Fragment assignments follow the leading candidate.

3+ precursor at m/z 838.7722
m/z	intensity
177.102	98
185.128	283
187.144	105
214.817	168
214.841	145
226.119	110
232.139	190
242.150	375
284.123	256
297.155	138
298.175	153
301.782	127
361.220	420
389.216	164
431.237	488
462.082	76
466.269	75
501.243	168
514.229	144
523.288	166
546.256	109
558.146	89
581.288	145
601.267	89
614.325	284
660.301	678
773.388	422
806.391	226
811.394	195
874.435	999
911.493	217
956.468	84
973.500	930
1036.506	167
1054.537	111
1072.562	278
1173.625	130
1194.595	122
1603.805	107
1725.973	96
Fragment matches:
232.139 y_2
431.237 y_4
546.256 y_5
660.301 y_6
773.388 y_7
874.435 y_8
973.500 y_9
1072.562 y_10
1173.625 y_11
1603.805 y_15
185.128 b_2
242.150 b_3
389.216 b_4
614.325 b_7
911.493 b_10
1194.595 b_13
956.468 y_9-NH3
1054.537 y_21-H2O²⁺
361.220 a_4
226.119 PGA internal
284.123 PAD internal
298.175 PLS internal
523.288 PGAPLS internal
581.288 PLSPAD internal
Best match: AIGFPGAPLSPADFTVVTLNDAQGR
P(correct): 99%
Runners-up: none in contention
Modifications: none | Elemental formula: C113H176N30O35 | Mass error: +1.3 ppm | Share of listed intensity explained: 77% | Cleavages seen: 15 of 24 | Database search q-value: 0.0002 | From protein: Gap junction alpha-3 protein (Gja3, Q64448) | Residues: 290-314 | Protein's organism: Mus musculus | Order taken from the database: A1-I2, P5-A7, P8-S10, P11-D13, A22-Q23, G24-R25

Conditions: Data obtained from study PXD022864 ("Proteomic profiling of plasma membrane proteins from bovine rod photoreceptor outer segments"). The study covers Bos taurus and Mus musculus. The sample: material: retina serial section; section number: 1. Cleavage enzyme: trypsin. Mass spectrometer: Q Exactive HF. Fragmentation method: HCD.